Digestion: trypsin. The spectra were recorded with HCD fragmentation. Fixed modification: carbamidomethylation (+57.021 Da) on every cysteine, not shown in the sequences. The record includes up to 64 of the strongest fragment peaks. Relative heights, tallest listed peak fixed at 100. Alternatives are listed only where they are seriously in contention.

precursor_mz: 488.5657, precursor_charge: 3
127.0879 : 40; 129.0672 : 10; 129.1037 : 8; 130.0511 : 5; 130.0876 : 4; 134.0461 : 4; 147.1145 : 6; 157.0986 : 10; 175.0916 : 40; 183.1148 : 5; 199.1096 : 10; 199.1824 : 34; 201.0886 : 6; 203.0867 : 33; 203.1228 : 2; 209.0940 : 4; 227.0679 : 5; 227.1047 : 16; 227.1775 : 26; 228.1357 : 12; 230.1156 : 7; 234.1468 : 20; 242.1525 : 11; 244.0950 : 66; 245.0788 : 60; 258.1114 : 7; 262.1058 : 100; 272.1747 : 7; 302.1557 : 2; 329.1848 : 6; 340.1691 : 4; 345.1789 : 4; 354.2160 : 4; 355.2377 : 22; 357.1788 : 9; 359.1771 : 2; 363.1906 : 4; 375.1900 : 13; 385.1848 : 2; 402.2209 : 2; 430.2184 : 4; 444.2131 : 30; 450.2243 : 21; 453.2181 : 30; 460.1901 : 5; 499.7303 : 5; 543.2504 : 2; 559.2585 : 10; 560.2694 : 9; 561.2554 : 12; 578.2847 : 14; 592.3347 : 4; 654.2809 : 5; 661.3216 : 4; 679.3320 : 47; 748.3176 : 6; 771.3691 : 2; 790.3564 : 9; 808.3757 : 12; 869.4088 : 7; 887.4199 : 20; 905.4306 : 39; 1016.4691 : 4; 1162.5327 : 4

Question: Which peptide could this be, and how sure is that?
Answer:
* AMVGAEPETQSESK - near certain

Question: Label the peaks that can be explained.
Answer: y1+ (147.1145); y2+ (234.1468); y3+ (363.1906); y4+ (450.2243); y5+ (578.2847); y6+ (679.3320); y6++ (340.1691); y7+ (808.3757); y8+ (905.4306); y8++ (453.2181); y11+ (1162.5327); b2+ (203.0867); b3+ (302.1557); b4+ (359.1771); b5+ (430.2184); b6+ (559.2585); y1-H2O+ (129.1037); y1-NH3+ (130.0876); y3-H2O+ (345.1789); y5-H2O+ (560.2694); y5-NH3+ (561.2554); y6-H2O+ (661.3216); y8-H2O+ (887.4199); y8-H2O++ (444.2131); y9-H2O+ (1016.4691); a2+ (175.0916); a5+ (402.2209); int GA (129.0672); int VG (157.0986); int EP-CO (199.1096); int AE (201.0886); int EP-H2O (209.0940); int EP (227.1047); int VGA (228.1357); int TQ (230.1156); int GAE (258.1114); int VGAE (357.1788)